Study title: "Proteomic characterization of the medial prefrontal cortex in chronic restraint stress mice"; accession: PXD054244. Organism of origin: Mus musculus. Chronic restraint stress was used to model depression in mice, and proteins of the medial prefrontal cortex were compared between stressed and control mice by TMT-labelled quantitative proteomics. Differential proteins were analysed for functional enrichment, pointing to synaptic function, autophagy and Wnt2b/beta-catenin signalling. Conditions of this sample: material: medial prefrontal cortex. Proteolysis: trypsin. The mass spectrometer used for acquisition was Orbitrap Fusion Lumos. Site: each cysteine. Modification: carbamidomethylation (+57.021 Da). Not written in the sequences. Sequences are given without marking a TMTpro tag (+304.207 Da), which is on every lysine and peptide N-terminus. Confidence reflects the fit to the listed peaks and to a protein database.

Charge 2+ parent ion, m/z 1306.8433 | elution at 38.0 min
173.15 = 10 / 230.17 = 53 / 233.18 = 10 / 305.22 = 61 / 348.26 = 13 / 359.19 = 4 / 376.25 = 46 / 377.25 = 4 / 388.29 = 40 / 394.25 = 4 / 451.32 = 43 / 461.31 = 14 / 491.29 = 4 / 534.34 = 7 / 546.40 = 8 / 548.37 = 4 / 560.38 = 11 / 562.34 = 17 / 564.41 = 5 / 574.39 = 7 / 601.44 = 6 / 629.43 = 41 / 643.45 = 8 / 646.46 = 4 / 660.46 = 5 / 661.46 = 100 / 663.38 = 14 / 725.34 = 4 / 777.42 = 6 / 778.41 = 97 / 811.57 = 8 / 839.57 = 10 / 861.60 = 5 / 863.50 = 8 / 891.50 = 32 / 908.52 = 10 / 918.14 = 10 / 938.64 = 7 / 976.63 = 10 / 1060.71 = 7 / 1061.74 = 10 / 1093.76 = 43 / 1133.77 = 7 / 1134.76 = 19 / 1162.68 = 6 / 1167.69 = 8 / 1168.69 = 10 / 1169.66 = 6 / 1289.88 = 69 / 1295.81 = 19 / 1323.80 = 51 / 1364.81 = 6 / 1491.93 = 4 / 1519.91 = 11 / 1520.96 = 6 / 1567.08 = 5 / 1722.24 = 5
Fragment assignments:
mz,ion
451.32,y1
564.41,y2
661.46,y3
1093.76,y4
1289.88,y6
861.60,y7++
918.14,y8++
376.25,b1
562.34,b2
663.38,b3
778.41,b4
891.50,b5
1323.80,b6
1519.91,b8
546.40,y2-H2O
348.26,a1
534.34,a2
863.50,a5
1491.93,a8
629.43,int KPV
839.57,int PVKPI
1061.74,int KPVK
305.22,whole tag
Possible peptides:
  AWTDIKPVKPIK | 0.99
Elemental formula: C99[13C]28H210N20[15N]8O28
Error: +5.7 ppm
Intensity explained: 68%
Backbone bonds with an ion: 10 of 11
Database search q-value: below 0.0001
Measured neutral mass: 2611.672 Da
Residues the ladder does not order: P7-V8